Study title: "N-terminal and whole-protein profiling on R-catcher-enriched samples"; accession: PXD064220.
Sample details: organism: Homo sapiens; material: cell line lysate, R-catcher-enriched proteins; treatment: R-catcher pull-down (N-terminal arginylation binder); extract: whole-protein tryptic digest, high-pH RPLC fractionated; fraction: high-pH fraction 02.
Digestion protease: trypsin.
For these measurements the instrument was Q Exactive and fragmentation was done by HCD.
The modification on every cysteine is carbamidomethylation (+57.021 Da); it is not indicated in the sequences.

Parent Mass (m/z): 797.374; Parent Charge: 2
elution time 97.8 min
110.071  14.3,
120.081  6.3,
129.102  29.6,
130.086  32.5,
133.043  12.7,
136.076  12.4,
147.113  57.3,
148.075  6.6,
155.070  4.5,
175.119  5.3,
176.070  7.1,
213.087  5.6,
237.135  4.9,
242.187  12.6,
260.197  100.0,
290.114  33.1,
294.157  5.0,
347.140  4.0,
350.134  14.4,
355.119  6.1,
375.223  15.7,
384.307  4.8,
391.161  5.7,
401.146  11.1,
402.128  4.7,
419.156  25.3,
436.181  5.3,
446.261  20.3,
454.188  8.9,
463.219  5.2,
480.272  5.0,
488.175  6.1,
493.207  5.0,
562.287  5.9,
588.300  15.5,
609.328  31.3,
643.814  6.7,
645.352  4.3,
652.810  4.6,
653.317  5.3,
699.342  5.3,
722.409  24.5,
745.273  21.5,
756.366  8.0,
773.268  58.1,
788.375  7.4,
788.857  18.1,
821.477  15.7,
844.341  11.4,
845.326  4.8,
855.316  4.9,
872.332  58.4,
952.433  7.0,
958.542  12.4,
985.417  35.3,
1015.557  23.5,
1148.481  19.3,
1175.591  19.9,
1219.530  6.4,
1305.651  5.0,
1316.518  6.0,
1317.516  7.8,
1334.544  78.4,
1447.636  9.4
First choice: [+27.9949]-FNECGHVLYADIK (confidence 80%)
Peak labels: 260.197 y2 | 1334.544 b11 | 872.332 b7 | 773.268 b6 | 147.113 y1 | 985.417 b8 | 290.114 b2 | 130.086 y1-17 | 609.328 y5 | 129.102 y1-18 | 419.156 b3 | 722.409 y6 | 1015.557 y9 | 745.273 a6 | 446.261 y4 | 1175.591 y10 | 1148.481 b9 | 788.857 parent-17^2 | 821.477 y7 | 375.223 y3 | 588.300 y10^2 | 350.134 YAD internal | 110.071 immonium H | 133.043 immonium C(cam) | 242.187 y2-18 | 136.076 immonium Y | 958.542 y8 | 844.341 a7 | 401.146 b3-18 | 1447.636 b12 | 454.188 CGHV internal | 1317.516 b11-17 | 788.375 parent-18^2 | 176.070 b1 | 643.814 y11-18^2 | 148.075 a1 | 1219.530 b10 | 120.081 immonium F | 355.119 CGH internal | 1316.518 b11-18 | 391.161 a3 | 653.317 y11^2 isotope | 463.219 LYAD internal | 294.157 GHV internal | 493.207 b8^2 | 237.135 HV internal | 855.316 b7-17 | 402.128 b3-17 | 652.810 y11^2